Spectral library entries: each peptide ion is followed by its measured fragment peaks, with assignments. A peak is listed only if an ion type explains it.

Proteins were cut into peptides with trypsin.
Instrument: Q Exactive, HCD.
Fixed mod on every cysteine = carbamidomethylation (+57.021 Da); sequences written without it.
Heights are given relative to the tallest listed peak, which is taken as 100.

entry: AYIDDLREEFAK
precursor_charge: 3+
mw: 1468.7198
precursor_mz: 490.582
mz,height,Ion
136.076,100,Imm-Y
120.081,42,Imm-F
129.102,42,y1-H2O+
207.113,33,a2+
147.113,18,y1+
130.086,17,y1-NH3+
218.150,10,y2+
235.108,9,b2+
446.748,8,y7++
618.320,7,y10++
200.140,4,y2-H2O+
201.124,4,y2-NH3+
183.113,4,y3++
365.218,2,y3+
229.120,2,int ID
Confidence: confident, 99%

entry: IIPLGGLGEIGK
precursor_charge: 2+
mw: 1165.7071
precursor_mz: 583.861
mz,height,Ion
730.409,100,y8+
199.181,73,a2+
940.548,50,y10+
843.492,49,y9+
129.103,45,y1-H2O+
204.134,41,y2+
317.219,35,y3+
503.283,28,y5+
228.134,25,int LGG
147.113,24,y1+
470.776,23,y10++
130.086,17,y1-NH3+
227.176,15,b2+
325.189,11,int PLGG
268.166,10,int PLG
187.107,10,y2-NH3+
616.371,9,y6+
186.124,9,y2-H2O+
438.271,8,int PLGGL
673.387,7,y7+
446.260,6,y4+
300.157,6,int LGE
Confidence: confident, 99%